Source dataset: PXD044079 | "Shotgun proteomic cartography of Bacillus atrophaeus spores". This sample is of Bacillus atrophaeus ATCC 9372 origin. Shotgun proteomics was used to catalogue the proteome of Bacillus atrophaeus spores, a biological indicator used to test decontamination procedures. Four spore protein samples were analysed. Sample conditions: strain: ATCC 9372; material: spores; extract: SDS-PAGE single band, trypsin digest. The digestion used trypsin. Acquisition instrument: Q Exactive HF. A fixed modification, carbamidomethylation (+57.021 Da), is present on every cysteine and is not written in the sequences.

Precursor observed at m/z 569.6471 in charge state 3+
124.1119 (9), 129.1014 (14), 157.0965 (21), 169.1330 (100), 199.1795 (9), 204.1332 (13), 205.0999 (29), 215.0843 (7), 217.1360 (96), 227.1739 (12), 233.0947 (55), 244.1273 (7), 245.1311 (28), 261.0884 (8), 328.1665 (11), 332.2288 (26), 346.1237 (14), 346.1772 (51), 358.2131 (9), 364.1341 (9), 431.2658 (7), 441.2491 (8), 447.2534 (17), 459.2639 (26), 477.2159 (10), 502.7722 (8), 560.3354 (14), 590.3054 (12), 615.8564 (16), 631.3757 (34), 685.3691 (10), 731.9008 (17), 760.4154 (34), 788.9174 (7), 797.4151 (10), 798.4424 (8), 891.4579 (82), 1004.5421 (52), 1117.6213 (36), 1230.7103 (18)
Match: IMTMLLIMEALDKGK, probability 99%
Modified residues: none; Mass error: +0.8 ppm; Matched intensity: 84%; Bonds covered: 13 of 14; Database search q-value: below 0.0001; Source protein: serine-type D-Ala-D-Ala carboxypeptidase (BATR1942_10020, A0ABM5LYH5); Protein positions: 68-82; Protein's organism: Bacillus atrophaeus; Order not fixed by the main ion series: G14-K15
What each peak is:
217.1360	a2
891.4579	y8
233.0947	int(MT)
1004.5421	y9
346.1772	b3
1117.6213	y10
760.4154	y7
631.3757	y6
205.0999	int(MT-CO)
245.1311	b2
332.2288	y3
459.2639	int(TMLL)
1230.7103	y11
731.9008	y13++
447.2534	y4
615.8564	y11++
129.1014	y1-H2O
560.3354	y5
346.1237	int(MTM-H2O)
204.1332	y2
590.3054	b5
227.1739	int(LL)
328.1665	b3-H2O
477.2159	b4
685.3691	b6-H2O
797.4151	y14++
358.2131	int(MLL)
364.1341	int(MTM)
199.1795	int(LL-CO)
502.7722	y9++
261.0884	int(ME)
244.1273	int(DK)
215.0843	int(MT-H2O)
788.9174	y14-NH3++